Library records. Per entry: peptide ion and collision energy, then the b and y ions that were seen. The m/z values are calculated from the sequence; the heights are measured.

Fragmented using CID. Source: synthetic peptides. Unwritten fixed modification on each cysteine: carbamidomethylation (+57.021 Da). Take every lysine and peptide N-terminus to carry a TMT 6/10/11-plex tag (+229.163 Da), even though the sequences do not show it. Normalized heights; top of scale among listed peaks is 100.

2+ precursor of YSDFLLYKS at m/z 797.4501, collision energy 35
[393.234 12] = b1
[463.308 16] = y2
[480.266 8] = b2
[595.292 100] = b3
[626.371 31] = y3
[739.455 26] = y4
[742.361 20] = b4
[744.929 72] = b8++
[852.539 14] = y5
[855.445 29] = b5
[968.529 32] = b6
[999.608 81] = y6
[1114.635 9] = y7
[1131.592 15] = b7
[1201.667 21] = y8

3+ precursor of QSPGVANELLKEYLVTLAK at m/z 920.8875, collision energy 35
[331.226 2] = y4++
[358.229 19] = b1
[376.276 31] = y1
[445.261 26] = b2
[447.313 28] = y2
[542.314 2] = b3
[560.397 17] = y3
[599.335 7] = b4
[661.445 58] = y4
[698.403 14] = b5
[760.513 33] = y5
[761.984 31] = y9++
[769.441 15] = b6
[798.480 45] = b11++
[818.526 12] = y10++
[863.001 92] = b12++
[873.597 34] = y6
[875.068 33] = y11++
[883.484 18] = b7
[939.589 5] = y12++
[944.533 60] = b13++
[996.611 11] = y13++
[1001.075 100] = b14++
[1012.526 14] = b8
[1032.130 24] = y14++
[1036.660 40] = y7
[1050.609 79] = b15++
[1081.664 8] = y15++
[1101.133 32] = b16++
[1110.174 13] = y16++
[1125.610 12] = b9
[1157.675 17] = b17++
[1158.701 90] = y17++
[1165.703 19] = y8
[1193.193 45] = b18++
[1202.217 73] = y18++
[1238.694 16] = b10
[1522.961 8] = y9
[1636.045 2] = y10
[1749.129 1] = y11
[1888.058 1] = b13

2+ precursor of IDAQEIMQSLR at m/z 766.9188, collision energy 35
[288.203 2] = y2
[343.254 21] = b1
[375.235 5] = y3
[458.281 100] = b2
[502.763 1] = y8++
[503.294 6] = y4
[529.318 14] = b3
[634.334 12] = y5
[657.377 31] = b4
[747.418 32] = y6
[786.419 48] = b5
[876.461 12] = y7
[899.504 35] = b6
[1004.519 16] = y8
[1030.544 21] = b7
[1075.556 90] = y9
[1158.603 16] = b8
[1190.583 41] = y10
[1245.635 8] = b9
[1358.719 8] = b10